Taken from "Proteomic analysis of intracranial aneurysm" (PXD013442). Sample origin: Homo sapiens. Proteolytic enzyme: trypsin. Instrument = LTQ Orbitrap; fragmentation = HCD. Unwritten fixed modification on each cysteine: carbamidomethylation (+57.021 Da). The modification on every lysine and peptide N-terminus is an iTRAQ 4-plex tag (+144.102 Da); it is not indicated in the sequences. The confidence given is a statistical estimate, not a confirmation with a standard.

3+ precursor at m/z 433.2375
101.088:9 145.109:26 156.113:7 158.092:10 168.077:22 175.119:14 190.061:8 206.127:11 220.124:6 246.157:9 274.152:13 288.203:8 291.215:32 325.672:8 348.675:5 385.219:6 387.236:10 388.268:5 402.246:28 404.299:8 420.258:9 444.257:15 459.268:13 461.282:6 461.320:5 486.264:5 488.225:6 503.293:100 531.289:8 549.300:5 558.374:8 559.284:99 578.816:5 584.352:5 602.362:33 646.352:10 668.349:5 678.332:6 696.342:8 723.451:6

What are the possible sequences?
ELGDHVTNLR (confident)

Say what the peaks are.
[(145.109, "intact tag"), (158.092, "y1-NH3"), (175.119, "y1"), (246.157, "a1"), (274.152, "b1"), (288.203, "y2"), (348.675, "b5++"), (385.219, "y3-NH3"), (387.236, "b2"), (402.246, "y3"), (444.257, "b3"), (486.264, "y4-NH3"), (503.293, "y4"), (531.289, "a4"), (559.284, "b4"), (584.352, "y5-H2O"), (602.362, "y5"), (668.349, "a5"), (678.332, "b5-H2O"), (696.342, "b5")]

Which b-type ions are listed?
b1, b2, b3, b4 and b5.